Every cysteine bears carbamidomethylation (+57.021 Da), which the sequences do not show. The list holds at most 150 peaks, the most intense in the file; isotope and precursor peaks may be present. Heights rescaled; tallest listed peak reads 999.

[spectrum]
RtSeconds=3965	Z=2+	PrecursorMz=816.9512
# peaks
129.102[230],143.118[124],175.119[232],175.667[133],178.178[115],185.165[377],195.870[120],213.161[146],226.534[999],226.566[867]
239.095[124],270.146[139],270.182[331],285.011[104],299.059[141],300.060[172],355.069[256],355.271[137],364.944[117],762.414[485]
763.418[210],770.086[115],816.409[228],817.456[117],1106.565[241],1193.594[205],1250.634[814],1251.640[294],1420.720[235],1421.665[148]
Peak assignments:
mz,ion
1250.634,y12
762.414,y6
185.165,a2
270.182,b3
1251.640,y12 13C
1106.565,y10
1420.720,y14
175.119,y1
763.418,y6 13C
1193.594,y11
213.161,b2
Peptide: VIGIGSGSTVPYVVER (confidence 90%)
Modifications: none | Chemical formula: C73H121N19O23 | Calculated monoisotopic mass: 1631.8883 Da | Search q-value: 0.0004 | Order not shown by the fragments: V1-I2, G7-V10, P11-E15

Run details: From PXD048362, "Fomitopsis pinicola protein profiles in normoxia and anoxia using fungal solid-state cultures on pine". Species of origin: Fomitopsis pinicola. Cleaved with trypsin. For these measurements the instrument was Orbitrap Exploris 480.